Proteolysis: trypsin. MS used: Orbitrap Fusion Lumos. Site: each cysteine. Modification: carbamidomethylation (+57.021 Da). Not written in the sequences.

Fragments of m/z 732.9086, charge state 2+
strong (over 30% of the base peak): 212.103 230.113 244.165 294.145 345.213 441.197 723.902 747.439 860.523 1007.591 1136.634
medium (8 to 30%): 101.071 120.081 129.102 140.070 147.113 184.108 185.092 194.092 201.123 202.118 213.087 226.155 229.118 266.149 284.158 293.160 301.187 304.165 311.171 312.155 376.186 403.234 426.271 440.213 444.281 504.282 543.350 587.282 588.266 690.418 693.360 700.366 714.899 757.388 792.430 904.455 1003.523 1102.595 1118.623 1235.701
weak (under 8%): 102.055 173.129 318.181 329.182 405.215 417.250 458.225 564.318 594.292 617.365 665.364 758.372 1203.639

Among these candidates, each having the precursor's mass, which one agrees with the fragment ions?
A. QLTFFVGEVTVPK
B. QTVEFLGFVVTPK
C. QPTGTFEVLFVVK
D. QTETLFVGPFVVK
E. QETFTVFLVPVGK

B fits best. Matched b and y ions by option: 4 for A, 14 for B, 1 for C, 3 for D and 1 for E.

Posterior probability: 0.99
Labelled peaks: 244.165 is y_2, 747.439 is y_7, 345.213 is y_3, 860.523 is y_8, 1007.591 is y_9, 441.197 is b_4-17, 1136.634 is y_10, 212.103 is b_2-18, 723.902 is prec-18^2, 230.113 is b_2, 1235.701 is y_11, 229.118 is int(VE), 311.171 is b_3-18, 904.455 is b_8-18, 1003.523 is b_9-18, 444.281 is y_4, 312.155 is b_3-17, 440.213 is b_4-18, 202.118 is a_2, 543.350 is y_5, 304.165 is int(GFV), 587.282 is b_5-18, 226.155 is y_2-18, 690.418 is y_6, 301.187 is a_3, 147.113 is y_1, 1102.595 is b_10-18, 120.081 is F immonium, 757.388 is b_7-18, 588.266 is b_5-17, 201.123 is int(TV), 213.087 is b_2-17, 700.366 is b_6-18, 426.271 is y_4-18, 376.186 is int(VEF), 403.234 is int(GFVV), 101.071 is a_1, 129.102 is y_1-18, 1118.623 is y_10-18, 329.182 is b_3, 102.055 is E immonium, 417.250 is int(LGFV), 1203.639 is b_11-18, 318.181 is int(FLG), 173.129 is int(TV-28), 758.372 is b_7-17, 458.225 is b_4